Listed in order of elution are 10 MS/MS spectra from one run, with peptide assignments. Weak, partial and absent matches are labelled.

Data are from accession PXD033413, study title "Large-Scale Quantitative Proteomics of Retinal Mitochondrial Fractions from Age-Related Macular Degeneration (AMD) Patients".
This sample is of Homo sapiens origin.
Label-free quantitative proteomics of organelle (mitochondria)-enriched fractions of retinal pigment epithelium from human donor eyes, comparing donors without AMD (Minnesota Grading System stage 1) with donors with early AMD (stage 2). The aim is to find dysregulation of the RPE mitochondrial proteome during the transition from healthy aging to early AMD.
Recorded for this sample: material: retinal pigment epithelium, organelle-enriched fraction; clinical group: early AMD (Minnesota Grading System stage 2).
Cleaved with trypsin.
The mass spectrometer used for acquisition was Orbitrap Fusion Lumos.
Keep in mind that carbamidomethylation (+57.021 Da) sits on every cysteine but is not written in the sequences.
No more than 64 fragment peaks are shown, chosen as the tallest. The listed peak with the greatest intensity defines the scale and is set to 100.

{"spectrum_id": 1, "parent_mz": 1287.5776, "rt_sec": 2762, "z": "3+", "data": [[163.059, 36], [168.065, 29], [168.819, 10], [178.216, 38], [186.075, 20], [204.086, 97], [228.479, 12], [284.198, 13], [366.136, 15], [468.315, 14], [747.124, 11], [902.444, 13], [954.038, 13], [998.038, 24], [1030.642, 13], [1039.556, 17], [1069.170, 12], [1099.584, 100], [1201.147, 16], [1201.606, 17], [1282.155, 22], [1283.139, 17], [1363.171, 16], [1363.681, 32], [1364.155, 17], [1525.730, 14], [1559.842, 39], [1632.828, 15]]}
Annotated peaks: none
Best candidate: not identified

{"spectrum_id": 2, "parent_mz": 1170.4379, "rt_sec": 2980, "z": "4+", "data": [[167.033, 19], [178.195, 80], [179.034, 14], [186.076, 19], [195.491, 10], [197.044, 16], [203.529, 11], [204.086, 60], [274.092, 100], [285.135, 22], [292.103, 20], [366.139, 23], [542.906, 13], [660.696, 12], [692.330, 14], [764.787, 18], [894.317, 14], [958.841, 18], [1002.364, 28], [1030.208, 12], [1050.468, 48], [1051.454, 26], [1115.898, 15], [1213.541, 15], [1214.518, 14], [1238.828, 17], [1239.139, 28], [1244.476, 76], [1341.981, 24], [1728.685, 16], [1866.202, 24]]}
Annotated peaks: none
Best candidate: no peptide assigned

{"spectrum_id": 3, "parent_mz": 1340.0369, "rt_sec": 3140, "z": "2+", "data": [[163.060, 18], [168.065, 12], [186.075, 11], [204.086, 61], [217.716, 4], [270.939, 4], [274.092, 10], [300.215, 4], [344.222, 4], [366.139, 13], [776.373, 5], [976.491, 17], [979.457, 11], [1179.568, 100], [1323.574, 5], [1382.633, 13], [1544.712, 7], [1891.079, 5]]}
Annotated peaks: none
Best candidate: none found

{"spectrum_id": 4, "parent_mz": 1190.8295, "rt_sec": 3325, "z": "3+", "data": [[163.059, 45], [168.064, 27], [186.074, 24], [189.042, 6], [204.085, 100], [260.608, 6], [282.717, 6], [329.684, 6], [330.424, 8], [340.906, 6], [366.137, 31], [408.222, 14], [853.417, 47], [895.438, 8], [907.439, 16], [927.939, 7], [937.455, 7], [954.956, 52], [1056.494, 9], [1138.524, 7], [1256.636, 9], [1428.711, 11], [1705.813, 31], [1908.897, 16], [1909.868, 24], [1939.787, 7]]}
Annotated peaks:
HexNAc-2H2O 168.064
HexNAc-H2O 186.074
HexNAc 204.085
HexHexNAc 366.137
y3 408.222
Y0^2 853.417
Y1^2 954.956
Y2^2 1056.494
y10 1256.636
y12 1428.711
Y0 1705.813
Y1 1908.897
Best candidate: N[Glycan:HexNAc2Hex9]YTADYDKTLIFNK 90%

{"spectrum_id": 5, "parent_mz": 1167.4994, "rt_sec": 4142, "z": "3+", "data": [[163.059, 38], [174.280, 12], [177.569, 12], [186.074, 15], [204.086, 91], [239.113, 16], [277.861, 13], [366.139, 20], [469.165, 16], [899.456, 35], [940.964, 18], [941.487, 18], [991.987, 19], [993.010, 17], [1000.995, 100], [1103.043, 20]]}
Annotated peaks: none
Best candidate: none found

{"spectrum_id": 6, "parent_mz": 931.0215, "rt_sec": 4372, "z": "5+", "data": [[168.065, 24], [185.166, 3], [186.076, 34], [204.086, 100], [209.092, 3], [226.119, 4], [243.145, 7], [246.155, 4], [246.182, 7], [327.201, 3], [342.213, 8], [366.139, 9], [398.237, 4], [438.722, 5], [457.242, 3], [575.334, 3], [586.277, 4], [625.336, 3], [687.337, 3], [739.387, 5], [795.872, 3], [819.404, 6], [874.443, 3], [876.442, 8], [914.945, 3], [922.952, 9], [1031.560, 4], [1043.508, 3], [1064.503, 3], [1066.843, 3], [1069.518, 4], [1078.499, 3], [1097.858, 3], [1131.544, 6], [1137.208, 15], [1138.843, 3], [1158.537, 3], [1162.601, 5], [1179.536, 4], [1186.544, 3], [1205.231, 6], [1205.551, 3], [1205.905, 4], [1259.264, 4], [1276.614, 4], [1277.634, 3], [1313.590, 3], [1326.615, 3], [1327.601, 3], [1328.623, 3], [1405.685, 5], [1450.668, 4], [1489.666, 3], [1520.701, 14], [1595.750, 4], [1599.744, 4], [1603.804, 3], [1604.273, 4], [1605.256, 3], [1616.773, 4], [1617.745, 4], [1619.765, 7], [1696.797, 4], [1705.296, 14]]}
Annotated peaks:
HexNAc-2H2O 168.065
a2 185.166
HexNAc-H2O 186.076
HexNAc 204.086
internal KN 243.145
y2 246.155
b3 327.201
HexHexNAc 366.139
b4 398.237
y8^2 438.722
y5 625.336
y7 739.387
y14^2 795.872
y8 876.442
Y0^3 1069.518
y10 1078.499
Y1^3 1137.208
y11 1179.536
y12 1326.615
y13 1489.666
Y1^2 1705.296
Best candidate: VLNAIEDNGLKNSTFTYFTSDHGGHLEAR carrying about 1445 Da of N-glycan of unsettled composition 90%

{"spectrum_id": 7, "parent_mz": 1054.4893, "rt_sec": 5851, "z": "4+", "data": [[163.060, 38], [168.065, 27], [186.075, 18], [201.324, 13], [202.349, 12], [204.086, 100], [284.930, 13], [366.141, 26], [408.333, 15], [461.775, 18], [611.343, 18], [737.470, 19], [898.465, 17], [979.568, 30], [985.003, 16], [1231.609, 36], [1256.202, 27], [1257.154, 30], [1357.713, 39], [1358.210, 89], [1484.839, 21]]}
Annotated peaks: none
Best candidate: no confident match

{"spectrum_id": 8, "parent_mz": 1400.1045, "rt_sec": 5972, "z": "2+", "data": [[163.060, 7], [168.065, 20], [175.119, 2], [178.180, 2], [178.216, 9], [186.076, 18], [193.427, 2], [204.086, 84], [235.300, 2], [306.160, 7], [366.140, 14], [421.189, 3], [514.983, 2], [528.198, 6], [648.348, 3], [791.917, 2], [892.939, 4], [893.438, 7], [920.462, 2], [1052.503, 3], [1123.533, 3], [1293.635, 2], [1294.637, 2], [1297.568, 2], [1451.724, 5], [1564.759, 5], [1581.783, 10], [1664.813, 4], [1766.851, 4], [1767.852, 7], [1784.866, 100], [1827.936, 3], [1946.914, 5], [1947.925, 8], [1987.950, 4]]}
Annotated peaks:
HexNAc-2H2O 168.065
y1 175.119
HexNAc-H2O 186.076
HexNAc 204.086
a2 306.160
HexHexNAc 366.140
b3 421.189
Hex2HexNAc 528.198
y5 648.348
Y1^2 892.939
Y1^2 isotope 893.438
y8 920.462
Y0 1581.783
Y1 1784.866
Y2 1987.950
Best candidate: WFSAGLASN[Glycan:HexNAc2Hex5]SSWLR as its M+1 isotope 90%

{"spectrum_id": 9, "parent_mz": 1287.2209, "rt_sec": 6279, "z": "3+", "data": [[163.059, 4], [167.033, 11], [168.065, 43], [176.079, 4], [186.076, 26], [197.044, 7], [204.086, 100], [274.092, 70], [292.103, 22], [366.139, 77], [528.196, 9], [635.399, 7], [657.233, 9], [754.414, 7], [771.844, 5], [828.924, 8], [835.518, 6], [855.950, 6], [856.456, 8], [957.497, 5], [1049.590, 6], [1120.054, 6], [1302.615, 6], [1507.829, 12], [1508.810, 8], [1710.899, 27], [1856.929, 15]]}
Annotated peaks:
HexNAc-2H2O 168.065
HexNAc-H2O 186.076
HexNAc 204.086
NeuAc-H2O 274.092
NeuAc 292.103
HexHexNAc 366.139
Hex2HexNAc 528.196
y5 635.399
HexHexNAcNeuAc 657.233
Y0^2 754.414
y7 835.518
Y1^2 855.950
Y1^2 isotope 856.456
Y2^2 957.497
y9 1049.590
Y0 1507.829
Y1 1710.899
Y1+Fuc 1856.929
Best candidate: NGSSIVDLSPLIHR plus an N-glycan near 2352 Da; its composition is open 90%

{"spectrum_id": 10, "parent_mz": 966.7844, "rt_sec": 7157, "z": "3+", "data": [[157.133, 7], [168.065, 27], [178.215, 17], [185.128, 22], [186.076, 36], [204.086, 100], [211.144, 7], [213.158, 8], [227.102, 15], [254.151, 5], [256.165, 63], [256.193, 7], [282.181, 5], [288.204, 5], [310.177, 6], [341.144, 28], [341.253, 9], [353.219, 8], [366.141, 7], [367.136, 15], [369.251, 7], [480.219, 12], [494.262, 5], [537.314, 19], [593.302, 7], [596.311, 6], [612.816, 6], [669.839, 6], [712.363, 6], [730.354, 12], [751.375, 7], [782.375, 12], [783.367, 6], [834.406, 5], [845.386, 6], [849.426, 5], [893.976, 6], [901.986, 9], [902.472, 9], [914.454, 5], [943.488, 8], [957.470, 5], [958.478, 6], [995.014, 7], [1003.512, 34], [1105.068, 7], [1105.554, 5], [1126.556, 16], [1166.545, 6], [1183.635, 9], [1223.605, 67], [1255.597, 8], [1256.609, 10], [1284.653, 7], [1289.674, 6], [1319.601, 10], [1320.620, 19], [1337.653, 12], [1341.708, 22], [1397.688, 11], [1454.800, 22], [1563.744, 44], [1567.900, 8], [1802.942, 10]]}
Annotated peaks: none
Best candidate: none found